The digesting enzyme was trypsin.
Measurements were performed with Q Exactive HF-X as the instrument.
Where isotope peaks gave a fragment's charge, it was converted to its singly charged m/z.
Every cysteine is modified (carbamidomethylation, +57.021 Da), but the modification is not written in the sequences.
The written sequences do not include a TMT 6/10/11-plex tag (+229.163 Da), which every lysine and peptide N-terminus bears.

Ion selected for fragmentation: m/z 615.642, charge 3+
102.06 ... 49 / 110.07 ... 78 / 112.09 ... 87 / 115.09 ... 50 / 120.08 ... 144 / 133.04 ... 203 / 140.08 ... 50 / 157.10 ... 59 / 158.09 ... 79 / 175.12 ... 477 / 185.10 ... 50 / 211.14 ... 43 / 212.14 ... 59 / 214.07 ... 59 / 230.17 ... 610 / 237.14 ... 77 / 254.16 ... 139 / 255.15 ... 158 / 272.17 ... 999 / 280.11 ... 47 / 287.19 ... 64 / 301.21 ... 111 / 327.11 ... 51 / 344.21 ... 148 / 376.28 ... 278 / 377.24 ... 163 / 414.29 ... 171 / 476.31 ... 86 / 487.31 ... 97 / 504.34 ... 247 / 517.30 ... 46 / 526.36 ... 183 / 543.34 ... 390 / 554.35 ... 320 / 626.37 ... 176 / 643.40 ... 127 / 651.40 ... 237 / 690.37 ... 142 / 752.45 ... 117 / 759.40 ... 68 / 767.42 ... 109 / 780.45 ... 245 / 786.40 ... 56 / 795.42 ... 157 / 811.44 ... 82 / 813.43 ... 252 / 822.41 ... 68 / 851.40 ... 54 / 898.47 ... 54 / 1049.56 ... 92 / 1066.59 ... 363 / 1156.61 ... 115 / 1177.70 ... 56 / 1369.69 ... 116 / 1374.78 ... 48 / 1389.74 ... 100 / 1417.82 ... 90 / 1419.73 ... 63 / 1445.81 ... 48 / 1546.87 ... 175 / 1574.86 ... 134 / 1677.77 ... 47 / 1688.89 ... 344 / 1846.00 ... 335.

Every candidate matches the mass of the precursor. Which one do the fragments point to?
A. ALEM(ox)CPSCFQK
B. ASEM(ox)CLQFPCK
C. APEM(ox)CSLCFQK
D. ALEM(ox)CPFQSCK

Answer: A, ALEM(ox)CPSCFQK. The b and y ions that match come to 9 for A, 2 for B, 5 for C and 6 for D.

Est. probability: 99%
Peak identities: 102.06 is immonium E; 120.08 is immonium F; 133.04 is immonium C(cam); 230.17 is intact tag; 301.21 is b1; 376.28 is y1; 414.29 is b2; 487.31 is y2-17; 504.34 is y2; 543.34 is b3; 626.37 is b4-64; 651.40 is y3; 690.37 is b4; 786.40 is b5-64; 811.44 is y4; 898.47 is y5